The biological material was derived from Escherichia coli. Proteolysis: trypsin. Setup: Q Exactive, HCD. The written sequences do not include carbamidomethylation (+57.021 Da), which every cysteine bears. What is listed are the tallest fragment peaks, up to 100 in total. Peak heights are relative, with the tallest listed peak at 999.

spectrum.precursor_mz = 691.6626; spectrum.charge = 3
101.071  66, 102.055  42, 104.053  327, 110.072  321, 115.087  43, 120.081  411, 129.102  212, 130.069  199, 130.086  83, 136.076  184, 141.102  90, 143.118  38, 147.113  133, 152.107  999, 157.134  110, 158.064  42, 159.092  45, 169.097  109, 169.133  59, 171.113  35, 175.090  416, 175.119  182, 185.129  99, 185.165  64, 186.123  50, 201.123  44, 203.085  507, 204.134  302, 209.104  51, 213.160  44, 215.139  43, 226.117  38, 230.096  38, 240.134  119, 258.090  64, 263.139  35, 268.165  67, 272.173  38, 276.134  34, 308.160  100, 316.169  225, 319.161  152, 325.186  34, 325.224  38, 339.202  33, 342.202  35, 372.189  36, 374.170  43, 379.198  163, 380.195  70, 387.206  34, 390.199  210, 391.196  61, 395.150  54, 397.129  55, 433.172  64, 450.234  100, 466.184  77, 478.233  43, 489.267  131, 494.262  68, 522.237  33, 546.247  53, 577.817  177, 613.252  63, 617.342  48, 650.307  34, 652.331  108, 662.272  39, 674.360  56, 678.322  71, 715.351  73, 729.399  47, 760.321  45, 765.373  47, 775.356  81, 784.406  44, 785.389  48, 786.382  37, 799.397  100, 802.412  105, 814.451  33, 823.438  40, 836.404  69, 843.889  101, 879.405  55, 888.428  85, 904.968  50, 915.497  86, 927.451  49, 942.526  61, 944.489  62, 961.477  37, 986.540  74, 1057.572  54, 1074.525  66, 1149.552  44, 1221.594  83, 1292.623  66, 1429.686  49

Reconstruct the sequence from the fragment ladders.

Precursor record: m/z 691.6626 | charge 3+ | neutral mass 2071.966 Da.

y-ion series, C-terminus onward, starting at 19.018 (water plus a proton):
y1 147.113: +128.095 = K
y2 204.134: +57.021 = G
y3 319.161: +115.027 = D
y4 390.199: +71.038 = A
y5 489.267: +99.068 = V
y6 652.331: +163.064 = Y
y7 799.397: +147.066 = F
y8 927.451: +128.054 = Q
y9 1074.525: +147.074 = F
y10 1221.594: +147.069 = F
y11 1292.623: +71.029 = A
y12 1429.686: +137.063 = H
From the last y ion up to MH+: 643.29 = an unresolved gap

b ladder as read from the N-terminus, with a proton (1.007) as the base:
b2 203.085: +202.078 = maybe A + M, or D + S, or T + T; order not shown
b3 316.169: +113.084 = L/I
b4 387.206: +71.037 = A

The complement of y 1429.686 lies 257.09 from b 387.206: maybe C(+57.02) + P, or E + Q; order not shown

Partial sequence: [202.078 Da]LA[257.09 Da]HAFFQFYVADGK. Any L could be I.

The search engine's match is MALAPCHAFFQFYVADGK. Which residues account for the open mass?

202.078: MA, 202.078 by calculation
257.09: PC(cam), 257.083 by calculation
Total: 2071.965 Da calculated, 2071.966 Da from the precursor.

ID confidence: 0.99
Explained peaks: 203.085: b2; 175.090: a2; 120.081: F immonium; 104.053: M immonium; 110.072: H immonium; 204.134: y2; 316.169: b3; 129.102: y1-H2O; 390.199: y4; 136.076: Y immonium; 319.161: y3; 147.113: y1; 489.267: y5; 157.134: int AL-CO; 169.097: int AP; 652.331: y6; 843.889: y14^2+; 799.397: y7; 185.129: int AL; 141.102: int AP-CO; 130.086: y1-NH3; 1221.594: y10; 466.184: int APCH; 715.351: y12^2+; 1074.525: y9; 101.071: Q immonium; 1292.623: y11; 258.090: int PC; 613.252: int PCHAF; 391.196: y7-H2O^2+; 879.405: y15^2+; 395.150: int PCH; 209.104: int HA; 186.123: y2-H2O; 1429.686: y12; 927.451: y8; 760.321: int PCHAFF; 230.096: int PC-CO; 143.118: int VA-CO; 372.189: y4-H2O; 171.113: int VA; 263.139: int YV; 387.206: b4; 276.134: int FQ